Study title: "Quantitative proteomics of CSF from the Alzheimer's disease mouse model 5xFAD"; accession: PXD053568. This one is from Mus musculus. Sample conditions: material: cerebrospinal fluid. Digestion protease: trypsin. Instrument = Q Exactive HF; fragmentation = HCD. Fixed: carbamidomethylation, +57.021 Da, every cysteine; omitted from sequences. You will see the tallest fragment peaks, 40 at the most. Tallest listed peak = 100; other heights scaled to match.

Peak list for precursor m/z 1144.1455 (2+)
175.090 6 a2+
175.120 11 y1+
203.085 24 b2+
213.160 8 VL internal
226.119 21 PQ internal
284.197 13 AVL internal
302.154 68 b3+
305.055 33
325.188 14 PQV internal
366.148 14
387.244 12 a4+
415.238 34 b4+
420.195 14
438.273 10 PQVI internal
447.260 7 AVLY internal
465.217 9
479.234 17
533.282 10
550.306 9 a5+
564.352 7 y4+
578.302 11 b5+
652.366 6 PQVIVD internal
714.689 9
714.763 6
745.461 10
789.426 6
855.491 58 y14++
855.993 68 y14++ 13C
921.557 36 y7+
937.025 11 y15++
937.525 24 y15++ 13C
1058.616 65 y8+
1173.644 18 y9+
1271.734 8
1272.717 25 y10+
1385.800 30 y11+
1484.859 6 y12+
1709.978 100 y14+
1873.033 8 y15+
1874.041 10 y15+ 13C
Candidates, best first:
#1 MAVLYPQVIVDHPFLYLIR (confidence 0.99)
Modifications: none
Theoretical neutral mass: 2286.2599 Da
Precursor error: +7.2 ppm
Backbone bonds with an ion: 12 of 18
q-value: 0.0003
Source protein: Neuroserpin (Serpini1, O35684)
Position in protein: 363-381
Organism: Mus musculus
Order not fixed by the main ion series: M1-A2, P6-Q7, P13-L15, Y16-I18